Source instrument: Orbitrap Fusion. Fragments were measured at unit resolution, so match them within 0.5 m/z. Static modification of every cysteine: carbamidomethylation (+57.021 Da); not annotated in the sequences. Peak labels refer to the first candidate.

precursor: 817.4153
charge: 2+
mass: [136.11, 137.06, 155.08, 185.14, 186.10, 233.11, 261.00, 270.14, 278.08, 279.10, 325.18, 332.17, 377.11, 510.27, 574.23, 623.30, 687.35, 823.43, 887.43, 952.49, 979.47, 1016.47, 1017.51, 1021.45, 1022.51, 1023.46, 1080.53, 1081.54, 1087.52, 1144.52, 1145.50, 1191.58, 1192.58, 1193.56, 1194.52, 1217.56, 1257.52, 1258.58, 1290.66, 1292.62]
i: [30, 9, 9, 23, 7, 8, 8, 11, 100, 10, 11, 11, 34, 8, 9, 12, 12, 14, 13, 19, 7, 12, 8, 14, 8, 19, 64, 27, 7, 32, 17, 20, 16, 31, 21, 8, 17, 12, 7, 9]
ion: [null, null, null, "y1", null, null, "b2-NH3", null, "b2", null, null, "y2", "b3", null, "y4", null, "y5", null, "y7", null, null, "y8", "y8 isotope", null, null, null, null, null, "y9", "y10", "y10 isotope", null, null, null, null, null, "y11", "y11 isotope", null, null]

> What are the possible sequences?
YNVLGAETVLNQM[Oxidation]R[Label:13C(6)15N(4)]
Conf.: 0.99

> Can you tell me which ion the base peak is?
Identity of m/z 278.08: b2 - the first 2 residues (YN), charge 1+.

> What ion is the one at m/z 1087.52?
m/z 1087.52 represents y9, namely the last 9 residues (AETVLNQMR), charge 1+.

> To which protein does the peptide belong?
Heterogeneous nuclear ribonucleoprotein U-like protein 2 (HNRNPUL2, Q1KMD3), residues 481 to 494.

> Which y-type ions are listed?
y1, y2, y4, y5, y7, y8, y9, y10 and y11.